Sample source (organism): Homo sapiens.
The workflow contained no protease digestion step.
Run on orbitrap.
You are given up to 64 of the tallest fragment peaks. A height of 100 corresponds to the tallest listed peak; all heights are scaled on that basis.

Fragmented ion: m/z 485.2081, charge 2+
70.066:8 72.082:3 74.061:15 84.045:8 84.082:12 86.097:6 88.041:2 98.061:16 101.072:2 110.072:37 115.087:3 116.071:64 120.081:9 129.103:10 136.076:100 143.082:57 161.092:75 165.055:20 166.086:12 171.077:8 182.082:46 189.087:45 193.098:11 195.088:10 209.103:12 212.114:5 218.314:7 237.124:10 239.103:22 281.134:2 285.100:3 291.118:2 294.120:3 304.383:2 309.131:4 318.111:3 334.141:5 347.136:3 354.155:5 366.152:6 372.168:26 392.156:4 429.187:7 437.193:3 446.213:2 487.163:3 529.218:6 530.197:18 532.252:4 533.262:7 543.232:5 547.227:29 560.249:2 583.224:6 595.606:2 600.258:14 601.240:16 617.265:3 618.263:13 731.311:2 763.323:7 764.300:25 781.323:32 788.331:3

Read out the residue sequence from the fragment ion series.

The precursor at m/z 485.2081 with charge 2+ has a neutral mass of 968.402 Da.

From the C-terminus, the y series, with water plus one proton (19.018) as its origin:
y1 182.082: +163.064 = Y
y2 239.103: +57.021 = G
y? 547.227: +308.124 = an unread stretch
y? 618.263: +71.036 = A
y? 781.323: +163.060 = Y
Beyond the last y ion, up to the whole peptide (MH+): 188.09 = perhaps S + T (order unknown)

b ladder from the N-terminus, baseline proton = 1.007:
b2 189.087: +188.080 = perhaps G + M, or S + T (order unknown)
b? 560.249: +371.162 = an unread stretch
b? 617.265: +57.016 = G
b? 731.311: +114.046 = N
b? 788.331: +57.020 = G
MH+ minus water minus the last b ion: 163.07 = Y

b 560.249 plus y 547.227 differs from the neutral mass plus two protons by 137.06 = H

Result: [188.080]YAHGNGY, incomplete where a mass is shown.

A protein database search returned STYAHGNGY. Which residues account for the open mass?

ST accounts for the 188.080 gap (calc. 188.080).
Whole peptide: calculated 968.399 Da, measured 968.402.

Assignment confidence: very strong
Annotated peaks: 74.061 is imm T, 110.072 is imm H, 136.076 is imm Y, 161.092 is a2, 171.077 is b2-H2O, 182.082 is y1, 189.087 is b2, 195.088 is int(HG), 209.103 is int(AH), 239.103 is y2, 309.131 is int(HGN), 334.141 is b3-H2O, 366.152 is int(HGNG), 372.168 is int(YAH), 392.156 is y4-H2O, 429.187 is int(YAHG), 530.197 is y5-NH3, 532.252 is a5, 547.227 is y5, 560.249 is b5, 601.240 is y6-NH3, 617.265 is b6, 618.263 is y6, 731.311 is b7, 764.300 is y7-NH3, 781.323 is y7, 788.331 is b8